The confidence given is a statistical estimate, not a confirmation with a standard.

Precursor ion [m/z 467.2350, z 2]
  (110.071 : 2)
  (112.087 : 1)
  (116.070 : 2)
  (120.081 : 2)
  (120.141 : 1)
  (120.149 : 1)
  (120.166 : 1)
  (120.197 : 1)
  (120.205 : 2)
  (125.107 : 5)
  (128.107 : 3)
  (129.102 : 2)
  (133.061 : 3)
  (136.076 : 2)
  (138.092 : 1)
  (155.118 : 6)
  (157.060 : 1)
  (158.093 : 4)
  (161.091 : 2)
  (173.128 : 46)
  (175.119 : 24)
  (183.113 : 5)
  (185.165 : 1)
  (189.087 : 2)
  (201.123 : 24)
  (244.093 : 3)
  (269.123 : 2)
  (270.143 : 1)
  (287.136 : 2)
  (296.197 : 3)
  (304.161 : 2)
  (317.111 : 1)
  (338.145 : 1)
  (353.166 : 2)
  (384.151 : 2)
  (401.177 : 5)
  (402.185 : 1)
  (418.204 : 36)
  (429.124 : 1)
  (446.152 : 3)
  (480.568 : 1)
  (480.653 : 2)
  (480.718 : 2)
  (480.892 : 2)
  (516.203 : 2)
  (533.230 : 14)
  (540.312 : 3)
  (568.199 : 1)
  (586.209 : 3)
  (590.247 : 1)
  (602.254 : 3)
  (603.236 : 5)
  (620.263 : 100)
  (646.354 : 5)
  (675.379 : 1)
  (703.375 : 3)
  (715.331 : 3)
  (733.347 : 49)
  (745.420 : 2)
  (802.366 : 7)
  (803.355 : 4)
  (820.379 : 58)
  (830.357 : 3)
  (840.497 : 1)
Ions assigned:
y1 +R: 175.119
y2 +E: 304.161
y3 +N: 418.204
y4 +D: 533.230
y5 +S: 620.263
y6 +I: 733.347
y7 +S: 820.379
b2 +LS: 201.123
y1-NH3: 158.093
y2-NH3: 287.136
y3-NH3: 401.177
y4-NH3: 516.203
y5-H2O: 602.254
y5-NH3: 603.236
y6-H2O: 715.331
y7-H2O: 802.366
y7-NH3: 803.355
b2-H2O: 183.113
b3-H2O: 296.197
a2: 173.128
internal NE: 244.093
internal SDN: 317.111
internal SDNE: 446.152
R-NH3 immonium: 112.087
Best hit: LSISDNER
Reliability: near certain
Not ruled out: none
Mods: none
Elemental formula: C37H64N12O16
Error: -0.9 ppm
Matched intensity: 83%
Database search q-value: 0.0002
Protein match: Cyclic GMP-AMP synthase-like protein (CG7194, Q9VSH0)

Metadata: Material from Drosophila melanogaster was analysed. Protease for the digest: trypsin. Mass spectrometer Q Exactive, fragmentation HCD.